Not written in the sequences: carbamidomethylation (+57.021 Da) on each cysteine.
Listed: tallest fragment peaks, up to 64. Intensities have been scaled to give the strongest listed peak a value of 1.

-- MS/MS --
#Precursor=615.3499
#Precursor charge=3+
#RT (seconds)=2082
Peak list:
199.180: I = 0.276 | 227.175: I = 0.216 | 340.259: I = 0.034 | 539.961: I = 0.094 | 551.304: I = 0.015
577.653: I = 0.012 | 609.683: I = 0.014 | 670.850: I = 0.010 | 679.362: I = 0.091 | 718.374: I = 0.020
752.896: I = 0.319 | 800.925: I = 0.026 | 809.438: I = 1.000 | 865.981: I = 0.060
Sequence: LIIFQQRQVNQESLK, 90%
Error: -2.0 ppm | Bond coverage: 6 of 14 | Neutral mass: 1843.028 Da | Stretches of unproven order: R7-V9, N10-K15
Peak labels: 199.180 = a2 | 227.175 = b2 | 340.259 = b3 | 539.961 = y13+++ | 551.304 = y9++ | 577.653 = y14+++ | 670.850 = y11-NH3++ | 679.362 = y11++ | 718.374 = y6 | 752.896 = y12++ | 800.925 = y13-NH3++ | 809.438 = y13++ | 865.981 = y14++

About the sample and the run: Frag. method: HCD. Source: synthetic peptides.